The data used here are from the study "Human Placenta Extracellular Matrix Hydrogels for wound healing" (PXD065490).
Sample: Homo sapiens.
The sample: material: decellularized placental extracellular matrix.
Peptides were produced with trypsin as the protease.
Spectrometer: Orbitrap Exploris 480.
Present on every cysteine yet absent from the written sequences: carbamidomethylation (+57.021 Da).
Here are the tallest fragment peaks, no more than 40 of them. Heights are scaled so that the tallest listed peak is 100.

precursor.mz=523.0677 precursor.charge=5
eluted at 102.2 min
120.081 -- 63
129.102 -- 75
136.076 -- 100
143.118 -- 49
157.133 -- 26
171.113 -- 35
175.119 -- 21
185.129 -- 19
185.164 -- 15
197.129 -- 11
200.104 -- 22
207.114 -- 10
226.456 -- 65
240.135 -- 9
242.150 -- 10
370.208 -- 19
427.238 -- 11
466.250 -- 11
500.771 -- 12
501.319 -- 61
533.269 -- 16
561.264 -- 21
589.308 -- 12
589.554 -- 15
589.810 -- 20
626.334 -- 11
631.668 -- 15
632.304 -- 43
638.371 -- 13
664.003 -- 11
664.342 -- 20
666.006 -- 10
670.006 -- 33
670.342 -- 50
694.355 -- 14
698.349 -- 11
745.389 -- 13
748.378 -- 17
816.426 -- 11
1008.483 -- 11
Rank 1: AVAQYADTVRPEFYFNTHPTKR (almost certain, 99%)
Calculated monoisotopic mass: 2610.2979 Da | Backbone bonds with an ion: 11 of 21 | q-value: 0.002 | From protein: Collagen alpha-3(VI) chain (COL6A3, P12111) | Protein positions: 485-506 | Protein's organism: Homo sapiens | Residues the ladder does not order: A1-V2, T8-Y14, N16-T17, P19-K21
Assignments: y1 at 175.119 | y4 at 501.319 | y5 at 638.371 | y7(2+) at 427.238 | y8(2+) at 500.771 | y15(3+) at 631.668 | y16(3+) at 670.006 | b2 at 171.113 | b3 at 242.150 | b4 at 370.208 | b5 at 533.269 | a2 at 143.118 | int AQ at 200.104 | imm F at 120.081 | imm Y at 136.076 | y16(3+)+i at 670.342